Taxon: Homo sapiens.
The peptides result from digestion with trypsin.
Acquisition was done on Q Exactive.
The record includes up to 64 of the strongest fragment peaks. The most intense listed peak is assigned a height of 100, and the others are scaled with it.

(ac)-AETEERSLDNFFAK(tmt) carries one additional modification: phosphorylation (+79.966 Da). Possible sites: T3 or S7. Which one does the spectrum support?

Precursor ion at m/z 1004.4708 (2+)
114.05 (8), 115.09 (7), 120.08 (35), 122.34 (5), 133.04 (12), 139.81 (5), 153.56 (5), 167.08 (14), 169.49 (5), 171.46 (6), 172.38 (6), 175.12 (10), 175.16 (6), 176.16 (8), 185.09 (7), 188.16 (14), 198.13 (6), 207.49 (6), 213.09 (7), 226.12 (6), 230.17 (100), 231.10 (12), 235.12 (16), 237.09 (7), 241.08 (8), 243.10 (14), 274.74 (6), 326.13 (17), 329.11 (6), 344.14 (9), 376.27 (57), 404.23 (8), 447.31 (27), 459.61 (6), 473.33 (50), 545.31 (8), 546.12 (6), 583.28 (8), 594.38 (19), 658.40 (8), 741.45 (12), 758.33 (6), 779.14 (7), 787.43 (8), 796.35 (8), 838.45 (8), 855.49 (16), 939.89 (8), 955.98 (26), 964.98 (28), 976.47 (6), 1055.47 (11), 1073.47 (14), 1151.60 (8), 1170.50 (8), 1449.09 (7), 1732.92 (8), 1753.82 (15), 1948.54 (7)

With the modification on S7 there is a fit to b3 at 344.14 and b6 at 758.33; with it on T3 there is not. The peptide is (ac)-AETEERS(ph)LDNFFAK(tmt); the site is S7.

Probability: 98%
What each peak is: b1 (114.05), immonium F (120.08), whole tag (230.17), b2 (243.10), b3-H2O (326.13), b3 (344.14), y1 (376.27), y2 (447.31), y3 (594.38), y4 (741.45), b6 (758.33), y5 (855.49), b9-H3PO4 (1055.47)